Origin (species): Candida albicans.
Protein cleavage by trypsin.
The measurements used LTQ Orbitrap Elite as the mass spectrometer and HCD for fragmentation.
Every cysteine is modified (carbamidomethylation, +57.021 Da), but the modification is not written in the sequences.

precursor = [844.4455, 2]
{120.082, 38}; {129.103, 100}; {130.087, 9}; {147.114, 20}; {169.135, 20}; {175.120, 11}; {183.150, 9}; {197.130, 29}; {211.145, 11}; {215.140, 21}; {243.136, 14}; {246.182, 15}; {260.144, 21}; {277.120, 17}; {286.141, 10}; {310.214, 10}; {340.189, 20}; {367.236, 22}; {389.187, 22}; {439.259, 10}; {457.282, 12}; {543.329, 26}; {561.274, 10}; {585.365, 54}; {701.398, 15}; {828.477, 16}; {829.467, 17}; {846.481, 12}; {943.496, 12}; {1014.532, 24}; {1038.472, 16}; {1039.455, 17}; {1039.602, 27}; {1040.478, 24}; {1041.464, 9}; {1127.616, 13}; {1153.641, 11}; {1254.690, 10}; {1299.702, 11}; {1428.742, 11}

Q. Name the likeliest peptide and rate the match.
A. MKETAIAN[+0.9840]GWPLEVK
Estimated confidence: 98%

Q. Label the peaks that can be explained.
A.
- 129.103: y1-H2O
- 585.365: y5
- 1014.532: y9
- 389.187: b3
- 260.144: b2
- 340.189: internal PLE
- 147.114: y1
- 246.182: y2
- 1127.616: y10
- 943.496: y8
- 1299.702: y12
- 1428.742: y13
- 561.274: b5
- 439.259: internal PLEV
- 130.087: y1-NH3

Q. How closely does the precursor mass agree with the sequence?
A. A theoretical m/z of 844.4398 puts the error at +6.7 ppm.

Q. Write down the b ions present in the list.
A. b2, b3 and b5.

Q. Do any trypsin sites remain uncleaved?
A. Yes; the enzyme missed 1, after K2.

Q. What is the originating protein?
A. Aconitate hydratase, mitochondrial (ACO1, P82611), residues 362 to 376.